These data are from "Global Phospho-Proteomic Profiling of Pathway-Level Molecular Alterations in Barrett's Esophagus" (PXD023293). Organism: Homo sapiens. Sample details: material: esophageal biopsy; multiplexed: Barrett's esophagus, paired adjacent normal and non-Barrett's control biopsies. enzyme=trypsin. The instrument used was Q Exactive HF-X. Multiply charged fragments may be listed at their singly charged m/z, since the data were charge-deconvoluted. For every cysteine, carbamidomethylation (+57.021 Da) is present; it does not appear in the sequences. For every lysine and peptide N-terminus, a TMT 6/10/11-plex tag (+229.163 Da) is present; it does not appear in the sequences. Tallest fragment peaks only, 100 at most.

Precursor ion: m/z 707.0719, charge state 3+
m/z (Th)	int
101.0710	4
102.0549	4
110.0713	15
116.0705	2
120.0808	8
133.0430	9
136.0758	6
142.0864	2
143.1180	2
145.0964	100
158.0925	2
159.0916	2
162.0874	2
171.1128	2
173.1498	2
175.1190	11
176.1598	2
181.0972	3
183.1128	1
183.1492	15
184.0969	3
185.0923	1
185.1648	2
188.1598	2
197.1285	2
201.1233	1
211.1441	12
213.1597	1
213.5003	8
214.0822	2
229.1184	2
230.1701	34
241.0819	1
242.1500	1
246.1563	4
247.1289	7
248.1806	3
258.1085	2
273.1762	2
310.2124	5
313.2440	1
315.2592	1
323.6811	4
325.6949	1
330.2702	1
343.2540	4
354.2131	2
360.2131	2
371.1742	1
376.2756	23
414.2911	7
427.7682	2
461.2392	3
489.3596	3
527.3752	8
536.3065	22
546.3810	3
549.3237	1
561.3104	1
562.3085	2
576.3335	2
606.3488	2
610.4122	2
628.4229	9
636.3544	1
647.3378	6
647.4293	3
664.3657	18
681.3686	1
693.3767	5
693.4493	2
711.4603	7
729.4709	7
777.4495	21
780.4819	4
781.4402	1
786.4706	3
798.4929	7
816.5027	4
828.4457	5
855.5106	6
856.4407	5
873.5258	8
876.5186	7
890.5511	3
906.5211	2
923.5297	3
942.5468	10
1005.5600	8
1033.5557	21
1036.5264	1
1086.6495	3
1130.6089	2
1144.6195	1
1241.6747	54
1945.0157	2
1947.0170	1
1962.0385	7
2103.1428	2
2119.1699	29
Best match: LALTTSGCPLVIQCK (99%)
Modified residues: only the fixed ones; Formula: C87[13C]8H165N21[15N]2O26S2; Backbone bonds with an ion: 14 of 14; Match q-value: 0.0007; Organism: Homo sapiens; Precursor neutral mass: 2118.194 Da; Stretches of unproven order: none
Peak assignments:
- 230.17: whole tag
- 376.28: y1
- 536.31: y2
- 1033.56: b8
- 777.45: y4
- 664.37: y3
- 628.42: b4
- 133.04: immonium C(cam)
- 527.38: b3
- 873.53: b7
- 1005.56: a8
- 798.49: b6-H2O
- 876.52: y5
- 414.29: b2
- 711.46: b5-H2O
- 729.47: b5
- 855.51: b7-H2O
- 647.34: y3-NH3
- 310.21: int PLV
- 816.50: b6
- 343.25: b1
- 101.07: immonium Q
- 1086.65: y7
- 610.41: b4-H2O
- 1130.61: b9
- 315.26: a1
- 371.17: int CPL